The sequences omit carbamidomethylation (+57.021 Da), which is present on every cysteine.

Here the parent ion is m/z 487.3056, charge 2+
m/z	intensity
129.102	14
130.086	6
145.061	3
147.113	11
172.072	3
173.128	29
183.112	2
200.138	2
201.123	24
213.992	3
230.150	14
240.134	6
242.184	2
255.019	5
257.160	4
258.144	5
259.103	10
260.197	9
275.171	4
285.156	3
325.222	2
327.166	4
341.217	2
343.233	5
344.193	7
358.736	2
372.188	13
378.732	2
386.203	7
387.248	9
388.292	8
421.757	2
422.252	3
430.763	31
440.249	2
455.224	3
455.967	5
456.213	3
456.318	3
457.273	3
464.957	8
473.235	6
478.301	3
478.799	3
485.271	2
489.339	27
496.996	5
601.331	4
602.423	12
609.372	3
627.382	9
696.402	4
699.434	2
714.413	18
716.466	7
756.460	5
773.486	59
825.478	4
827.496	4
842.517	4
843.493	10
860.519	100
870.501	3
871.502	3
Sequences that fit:
#1 ISGNITKIK	99%
PTMs: none | Chemical formula: C43H80N12O13 | Theoretical neutral mass: 972.5968 Da | Share of listed intensity explained: 86% | Cleavages seen: 8 of 8 | From protein: Glycolipid transfer protein (GLTP, Q9NZD2) | Protein positions: 49-57 | Species: Homo sapiens | Observed mass: 972.597 Da | Residues the ladder does not order: none
Marked peaks: 129.102 -> y1-H2O | 130.086 -> y1-NH3 | 145.061 -> internal SG | 147.113 -> y1 | 172.072 -> internal GN | 173.128 -> a2 | 183.112 -> b2-H2O | 201.123 -> b2 | 230.150 -> a3 | 240.134 -> b3-H2O | 242.184 -> y2-H2O | 258.144 -> b3 | 259.103 -> internal SGN | 260.197 -> y2 | 285.156 -> internal GNI | 325.222 -> internal ITK-H2O | 343.233 -> internal ITK | 344.193 -> a4 | 358.736 -> y6++ | 372.188 -> b4 | 378.732 -> y7-NH3++ | 386.203 -> internal GNIT | 387.248 -> y7++ | 388.292 -> y3 | 421.757 -> y8-H2O++ | 422.252 -> y8-NH3++ | 430.763 -> y8++ | 456.318 -> internal ITKI | 457.273 -> a5 | 478.301 -> precursor-H2O++ | 478.799 -> precursor-H2O++ isotope | 485.271 -> b5 | 489.339 -> y4 | 602.423 -> y5 | 696.402 -> b7-H2O | 699.434 -> y6-NH3 | 714.413 -> b7 | 716.466 -> y6 | 756.460 -> y7-NH3 | 773.486 -> y7 | 827.496 -> b8 | 842.517 -> y8-H2O | 843.493 -> y8-NH3 | 860.519 -> y8

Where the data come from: Species: Homo sapiens. Peptides were fragmented with HCD.